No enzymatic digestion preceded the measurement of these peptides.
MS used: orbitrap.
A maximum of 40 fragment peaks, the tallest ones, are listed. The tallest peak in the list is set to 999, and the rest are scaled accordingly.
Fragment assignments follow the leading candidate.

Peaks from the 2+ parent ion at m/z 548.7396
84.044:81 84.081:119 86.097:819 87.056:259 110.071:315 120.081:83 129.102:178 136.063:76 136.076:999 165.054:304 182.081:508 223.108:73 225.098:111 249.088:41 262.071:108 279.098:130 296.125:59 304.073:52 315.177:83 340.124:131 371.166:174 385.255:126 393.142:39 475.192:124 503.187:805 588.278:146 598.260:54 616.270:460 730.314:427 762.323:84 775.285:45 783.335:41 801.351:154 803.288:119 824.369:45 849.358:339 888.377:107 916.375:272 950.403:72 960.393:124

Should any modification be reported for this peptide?
No modifications to list.

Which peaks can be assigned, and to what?
182.081 = y1, 296.125 = y2, 225.098 = b2, 340.124 = b3, 503.187 = b4, 616.270 = b5, 730.314 = b6, 801.351 = b7, 279.098 = y2-NH3, 598.260 = b5-H2O, 783.335 = b7-H2O, 475.192 = a4, 588.278 = a5, 86.097 = imm L/I, 87.056 = imm N, 110.071 = imm H, 136.076 = imm Y

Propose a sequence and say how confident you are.
HSDYINANY
Est. probability: 0.99
Alternatives: none close